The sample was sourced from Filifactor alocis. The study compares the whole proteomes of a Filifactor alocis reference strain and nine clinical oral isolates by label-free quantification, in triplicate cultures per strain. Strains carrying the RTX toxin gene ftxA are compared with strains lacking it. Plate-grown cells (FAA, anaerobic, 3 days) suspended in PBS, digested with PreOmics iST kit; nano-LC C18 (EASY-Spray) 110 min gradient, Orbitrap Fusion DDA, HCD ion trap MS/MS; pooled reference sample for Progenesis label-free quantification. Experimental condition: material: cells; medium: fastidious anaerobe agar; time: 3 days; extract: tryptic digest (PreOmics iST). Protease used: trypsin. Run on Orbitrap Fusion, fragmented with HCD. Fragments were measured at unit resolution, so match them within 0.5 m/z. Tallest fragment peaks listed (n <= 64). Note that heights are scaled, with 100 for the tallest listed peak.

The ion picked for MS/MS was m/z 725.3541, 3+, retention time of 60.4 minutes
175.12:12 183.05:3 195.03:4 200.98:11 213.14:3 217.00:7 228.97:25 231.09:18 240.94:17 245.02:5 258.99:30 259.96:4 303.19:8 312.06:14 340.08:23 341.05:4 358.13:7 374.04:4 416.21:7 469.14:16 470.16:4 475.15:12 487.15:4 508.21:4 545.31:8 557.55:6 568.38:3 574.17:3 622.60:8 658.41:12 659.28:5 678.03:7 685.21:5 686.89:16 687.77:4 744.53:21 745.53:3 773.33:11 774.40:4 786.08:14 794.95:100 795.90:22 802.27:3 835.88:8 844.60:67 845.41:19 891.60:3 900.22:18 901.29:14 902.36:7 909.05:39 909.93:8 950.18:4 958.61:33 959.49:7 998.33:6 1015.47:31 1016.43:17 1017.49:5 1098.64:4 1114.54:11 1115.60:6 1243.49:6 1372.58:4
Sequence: EEVEVTDEEVNQDLEIKR, near certain
Mods: none
Chemical formula: C90H148N24O38
Theoretical neutral mass: 2173.0386 Da
Mass error: +0.8 ppm
Explained intensity: 71%
Cleavages seen: 15 of 17
Protein match: Trigger factor (tig, D6GU56)
Observed mass: 2173.040 Da
Stretches of unproven order: N11-Q12
Explained peaks:
175.12 y1 +R
303.19 y2 +K
416.21 y3 +I
545.31 y4 +E
658.41 y5 +L
773.33 y6 +D
1015.47 y8 +NQ
508.21 y8^2
1114.54 y9 +V
1243.49 y10 +E
622.60 y10^2
1372.58 y11 +E
686.89 y11^2
744.53 y12^2 +D
794.95 y13^2 +T
844.60 y14^2 +V
909.05 y15^2 +E
958.61 y16^2 +V
258.99 b2 +EE
358.13 b3 +V
487.15 b4 +E
802.27 b7 +VTD
786.08 y13-H2O^2
240.94 b2-H2O
340.08 b3-H2O
469.14 b4-H2O
231.09 a2
900.22 y15-H2O^2 or y15-NH3^2
470.16 b4-H2O isotope
659.28 y5 isotope
774.40 y6 isotope
1016.43 y8 isotope
1115.60 y9 isotope